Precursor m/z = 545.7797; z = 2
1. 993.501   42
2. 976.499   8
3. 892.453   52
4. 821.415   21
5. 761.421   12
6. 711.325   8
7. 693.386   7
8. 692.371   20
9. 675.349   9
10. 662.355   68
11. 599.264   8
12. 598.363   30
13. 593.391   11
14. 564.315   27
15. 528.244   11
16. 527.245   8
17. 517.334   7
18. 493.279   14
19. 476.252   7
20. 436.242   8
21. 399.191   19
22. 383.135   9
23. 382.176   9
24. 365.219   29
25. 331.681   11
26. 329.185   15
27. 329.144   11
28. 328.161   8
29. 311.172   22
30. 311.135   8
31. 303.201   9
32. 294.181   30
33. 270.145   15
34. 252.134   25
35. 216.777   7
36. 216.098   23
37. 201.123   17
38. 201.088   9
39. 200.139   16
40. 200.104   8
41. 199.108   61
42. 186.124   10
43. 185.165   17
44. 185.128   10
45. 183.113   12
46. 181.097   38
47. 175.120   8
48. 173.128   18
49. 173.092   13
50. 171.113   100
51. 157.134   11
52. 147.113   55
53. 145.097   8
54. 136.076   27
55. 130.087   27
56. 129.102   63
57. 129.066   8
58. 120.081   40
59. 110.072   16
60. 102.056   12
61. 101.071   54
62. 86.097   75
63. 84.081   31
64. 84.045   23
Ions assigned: y1 at 147.11; y2 at 294.18; y3 at 365.22; y4 at 493.28; y5 at 564.32; y6 at 692.37; y7 at 821.42; y8 at 892.45; y9 at 993.50; b2 at 199.11; b3 at 270.15; b4 at 399.19; b5 at 527.25; y1-H2O at 129.10; y1-NH3 at 130.09; y4-NH3 at 476.25; y6-NH3 at 675.35; b2-H2O at 181.10; b3-H2O at 252.13; a2 at 171.11; TA-CO internal at 145.10; TA internal at 173.09; QA internal at 200.10; AE internal at 201.09; AEQ-H2O internal at 311.14; QAQ internal at 328.16; AEQ internal at 329.14; Imm-E-H2O at 84.05; Imm-K-NH3 at 84.08; Imm-Q at 101.07; Imm-E at 102.06; Imm-F at 120.08
Leading candidate: PTAEQAQAFK (99%)
Mods: none
Formula: C48H75N13O16
Theoretical neutral mass: 1089.5455 Da
Bonds covered: 9 of 9
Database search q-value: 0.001
Source protein: Serine/threonine-protein kinase A-Raf (Araf, P04627)
Species: Mus musculus
Precursor neutral mass: 1089.545 Da
Peptide ends: one end was not made by the enzyme
Residues whose order the peaks leave open: none

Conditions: Origin (species): Mus musculus. Recorded for this sample: strain: NRAS-mutated mouse melanoma cells; material: cultured melanoma cells; medium: HAM F-12 with 10% fetal bovine serum; extract: anti-ARAF immunoprecipitation, on-bead tryptic digest. Enzyme used for proteolysis: trypsin. Fragmentation: HCD; instrument: Q Exactive HF-X.